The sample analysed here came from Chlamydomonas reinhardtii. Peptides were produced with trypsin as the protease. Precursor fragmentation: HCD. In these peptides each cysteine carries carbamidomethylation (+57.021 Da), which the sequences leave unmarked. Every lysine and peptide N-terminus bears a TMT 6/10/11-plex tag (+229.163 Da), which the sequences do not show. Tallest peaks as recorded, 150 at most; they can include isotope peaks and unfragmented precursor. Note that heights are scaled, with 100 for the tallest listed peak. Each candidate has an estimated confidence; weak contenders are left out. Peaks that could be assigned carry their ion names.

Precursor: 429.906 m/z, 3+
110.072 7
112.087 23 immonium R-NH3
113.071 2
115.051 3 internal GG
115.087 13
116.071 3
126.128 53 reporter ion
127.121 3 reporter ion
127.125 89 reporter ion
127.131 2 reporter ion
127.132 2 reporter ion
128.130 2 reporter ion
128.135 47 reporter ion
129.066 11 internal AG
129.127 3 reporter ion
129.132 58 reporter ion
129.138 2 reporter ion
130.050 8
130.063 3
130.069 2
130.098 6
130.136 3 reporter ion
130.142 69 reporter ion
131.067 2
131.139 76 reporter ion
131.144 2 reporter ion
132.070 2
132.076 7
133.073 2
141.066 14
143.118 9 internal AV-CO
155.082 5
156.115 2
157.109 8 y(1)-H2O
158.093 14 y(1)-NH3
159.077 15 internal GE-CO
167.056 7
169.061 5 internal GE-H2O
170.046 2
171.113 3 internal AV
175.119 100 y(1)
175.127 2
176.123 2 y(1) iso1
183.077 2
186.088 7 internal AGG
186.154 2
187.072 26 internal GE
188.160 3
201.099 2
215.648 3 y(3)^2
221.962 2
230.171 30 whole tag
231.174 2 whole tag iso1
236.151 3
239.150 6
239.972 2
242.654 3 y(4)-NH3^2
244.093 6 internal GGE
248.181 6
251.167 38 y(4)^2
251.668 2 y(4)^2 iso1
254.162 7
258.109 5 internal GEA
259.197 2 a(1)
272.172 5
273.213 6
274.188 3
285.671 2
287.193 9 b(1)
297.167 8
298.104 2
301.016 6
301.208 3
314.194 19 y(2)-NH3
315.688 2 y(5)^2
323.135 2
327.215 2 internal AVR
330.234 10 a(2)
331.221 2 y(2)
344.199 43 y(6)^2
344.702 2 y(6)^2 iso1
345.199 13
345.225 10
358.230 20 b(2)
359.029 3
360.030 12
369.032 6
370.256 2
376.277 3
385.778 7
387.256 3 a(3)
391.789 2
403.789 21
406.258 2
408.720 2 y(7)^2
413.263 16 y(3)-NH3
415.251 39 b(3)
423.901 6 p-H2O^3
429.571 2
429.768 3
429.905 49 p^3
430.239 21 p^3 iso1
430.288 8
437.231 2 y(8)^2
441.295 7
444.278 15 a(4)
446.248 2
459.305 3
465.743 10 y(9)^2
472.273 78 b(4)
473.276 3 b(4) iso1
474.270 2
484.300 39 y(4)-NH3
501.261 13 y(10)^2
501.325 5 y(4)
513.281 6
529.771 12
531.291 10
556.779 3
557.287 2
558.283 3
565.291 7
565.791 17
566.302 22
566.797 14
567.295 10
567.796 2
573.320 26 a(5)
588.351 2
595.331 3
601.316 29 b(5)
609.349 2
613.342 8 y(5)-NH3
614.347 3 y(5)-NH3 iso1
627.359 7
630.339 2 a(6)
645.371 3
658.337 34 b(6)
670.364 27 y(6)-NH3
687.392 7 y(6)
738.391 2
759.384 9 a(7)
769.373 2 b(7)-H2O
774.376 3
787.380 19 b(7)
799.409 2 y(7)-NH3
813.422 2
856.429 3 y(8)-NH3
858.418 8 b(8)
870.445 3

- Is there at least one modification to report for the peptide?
  No, nothing to report.

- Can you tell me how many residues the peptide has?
  It contains 11 residues.

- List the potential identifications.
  {"GAGGEGEAVRR": 0.90}

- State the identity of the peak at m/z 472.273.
  m/z 472.273 is due to b(4), that is, the first 4 residues (GAGG), charge 1+.